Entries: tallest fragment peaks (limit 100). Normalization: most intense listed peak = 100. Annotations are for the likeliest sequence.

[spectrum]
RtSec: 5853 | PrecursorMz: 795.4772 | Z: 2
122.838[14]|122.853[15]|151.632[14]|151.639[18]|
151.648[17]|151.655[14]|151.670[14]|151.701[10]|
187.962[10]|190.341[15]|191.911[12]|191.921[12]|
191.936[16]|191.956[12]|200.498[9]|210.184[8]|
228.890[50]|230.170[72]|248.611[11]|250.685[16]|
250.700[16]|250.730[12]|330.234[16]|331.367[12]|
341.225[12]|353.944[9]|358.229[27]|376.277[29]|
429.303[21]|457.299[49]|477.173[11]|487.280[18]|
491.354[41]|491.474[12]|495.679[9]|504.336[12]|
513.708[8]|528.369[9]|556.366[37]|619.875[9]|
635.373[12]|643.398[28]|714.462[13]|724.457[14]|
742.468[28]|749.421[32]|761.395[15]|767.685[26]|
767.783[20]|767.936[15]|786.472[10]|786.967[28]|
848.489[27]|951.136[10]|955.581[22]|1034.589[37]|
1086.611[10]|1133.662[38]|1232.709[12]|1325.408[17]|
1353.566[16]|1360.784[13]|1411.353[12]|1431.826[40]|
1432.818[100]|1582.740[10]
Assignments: 376.277 y(1) +K[TMT6plex], 504.336 y(2) +Q, 635.373 y(3) +M, 749.421 y(4) +N, 848.489 y(5) +V, 1034.589 y(7) +SV, 1133.662 y(8) +V, 358.229 b(2) +[TMT6plex]-GA, 457.299 b(3) +V, 556.366 b(4) +V, 643.398 b(5) +S, 742.468 b(6) +V, 955.581 b(8) +VN, 1086.611 b(9) +M, 724.457 b(6)-H2O, 330.234 a(2), 429.303 a(3), 528.369 a(4), 786.472 prec-H2O++, 786.967 prec-NH3++, 230.170 cleaved tag
Best hit: [TMT6plex]-GAVVSVVNMQK[TMT6plex]
Match probability: 0.99
Formula: C64[13C]8H126N16[15N]2O19S
Mass error: +1.4 ppm
Matched intensity: 42%
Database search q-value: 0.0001
Neutral mass: 1588.940 Da

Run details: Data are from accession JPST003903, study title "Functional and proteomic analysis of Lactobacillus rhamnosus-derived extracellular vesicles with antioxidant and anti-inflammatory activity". Biological source: Lacticaseibacillus rhamnosus. Vesicles lysed in 8 M urea, reduced with DTT, alkylated with iodoacetamide, trypsin digested, C18 desalted, TMT 6-plex labelled and pooled; nano-LC on PepMap C18 50 cm, 180 min gradient, Orbitrap Exploris 480. The digest was prepared with trypsin. Fragmentation = HCD.